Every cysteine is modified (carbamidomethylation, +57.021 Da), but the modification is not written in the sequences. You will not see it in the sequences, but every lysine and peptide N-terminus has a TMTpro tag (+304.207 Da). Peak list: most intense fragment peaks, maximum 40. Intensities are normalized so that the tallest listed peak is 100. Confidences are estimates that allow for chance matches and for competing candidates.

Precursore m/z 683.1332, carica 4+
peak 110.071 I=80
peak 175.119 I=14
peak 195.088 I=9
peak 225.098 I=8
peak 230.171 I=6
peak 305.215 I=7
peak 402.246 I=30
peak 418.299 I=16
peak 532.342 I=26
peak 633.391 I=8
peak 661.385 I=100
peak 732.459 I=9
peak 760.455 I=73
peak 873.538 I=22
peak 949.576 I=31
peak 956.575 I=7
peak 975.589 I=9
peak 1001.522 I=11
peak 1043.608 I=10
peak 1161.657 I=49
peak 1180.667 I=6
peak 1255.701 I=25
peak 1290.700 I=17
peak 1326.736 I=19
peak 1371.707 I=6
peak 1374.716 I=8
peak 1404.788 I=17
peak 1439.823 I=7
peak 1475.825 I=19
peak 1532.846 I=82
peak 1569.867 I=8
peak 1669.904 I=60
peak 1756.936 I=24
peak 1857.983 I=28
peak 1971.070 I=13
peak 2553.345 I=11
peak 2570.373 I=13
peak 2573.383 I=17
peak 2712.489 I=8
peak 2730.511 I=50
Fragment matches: 175.12: y(1), 402.25: y(3), 949.58: y(5), 1161.66: y(7), 1290.70: y(8), 418.30: b(1), 532.34: b(2), 661.39: b(3), 760.46: b(4), 873.54: b(5), 1255.70: b(9), 1326.74: b(10), 1439.82: b(11), 956.58: b(6)-H2O, 1043.61: b(7)-H2O, 1180.67: b(8)-H2O, 633.39: a(3), 732.46: a(4), 195.09: internal HG, 225.10: internal SH, 110.07: H immonium, 305.22: tag ion
Assignment: LNEVITSHGAIEPDKDNIR (99%)
Modified residues: only the fixed ones
Molecular formula: C106[13C]14H199N29[15N]4O38
Calculated mass: 2728.5005 Da
Share of listed intensity explained: 59%
Bond coverage: 12 of 18
Source protein: Glycylpeptide N-tetradecanoyltransferase (Nmt2, A0A8I5ZLL5)

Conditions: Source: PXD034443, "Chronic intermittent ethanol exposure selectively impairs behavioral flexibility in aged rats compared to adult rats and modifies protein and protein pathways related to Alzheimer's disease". Species of origin: Rattus norvegicus. Sample details: material: hippocampus; time: aged (70 weeks old at start); tmt mix: ethanol gavage and water gavage rats; fraction: 24. The enzyme used for digestion was trypsin. Measured on Q Exactive HF.